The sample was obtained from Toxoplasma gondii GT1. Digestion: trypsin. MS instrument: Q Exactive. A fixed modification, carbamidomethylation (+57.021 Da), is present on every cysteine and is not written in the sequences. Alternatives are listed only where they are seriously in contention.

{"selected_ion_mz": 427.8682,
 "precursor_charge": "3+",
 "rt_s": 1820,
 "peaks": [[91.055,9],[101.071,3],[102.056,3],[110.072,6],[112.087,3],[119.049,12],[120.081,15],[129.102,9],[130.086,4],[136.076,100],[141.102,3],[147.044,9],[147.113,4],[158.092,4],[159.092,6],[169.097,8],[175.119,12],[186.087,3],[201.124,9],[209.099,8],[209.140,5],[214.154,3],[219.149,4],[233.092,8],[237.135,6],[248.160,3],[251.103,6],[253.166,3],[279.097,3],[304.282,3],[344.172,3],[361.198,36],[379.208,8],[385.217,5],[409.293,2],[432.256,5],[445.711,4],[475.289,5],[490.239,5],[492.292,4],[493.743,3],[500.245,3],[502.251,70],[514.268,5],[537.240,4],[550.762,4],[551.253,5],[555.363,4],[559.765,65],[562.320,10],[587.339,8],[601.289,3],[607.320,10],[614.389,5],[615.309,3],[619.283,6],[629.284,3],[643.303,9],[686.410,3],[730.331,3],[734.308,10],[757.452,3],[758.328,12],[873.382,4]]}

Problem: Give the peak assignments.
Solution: imm. E = 102.056 | imm. R-NH3 = 112.087 | imm. Y = 136.076 | y1-NH3+ = 158.092 | imm. W = 159.092 | y1+ = 175.119 | a2+ = 251.103 | b2+ = 279.097 | y2-NH3+ = 344.172 | y2+ = 361.198 | DLR internal = 385.217 | y6++ = 445.711 | y3+ = 490.239 | y7-NH3++ = 493.743 | DLRD internal = 500.245 | y7++ = 502.251 | y8-H2O++ = 550.762 | y8-NH3++ = 551.253 | y8++ = 559.765 | y4+ = 619.283 | y5+ = 734.308 | y6-NH3+ = 873.382

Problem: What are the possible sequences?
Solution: YDLRDEEWR
Confidence: very high
Lower-ranked matches: none found

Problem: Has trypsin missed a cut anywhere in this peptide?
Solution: 1, located after R4.

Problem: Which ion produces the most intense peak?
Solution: m/z 136.076 is labelled imm. Y, which refers to the immonium ion of tyrosine.

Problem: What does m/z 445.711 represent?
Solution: m/z 445.711 is y6++: the last 6 residues (RDEEWR), charge 2+.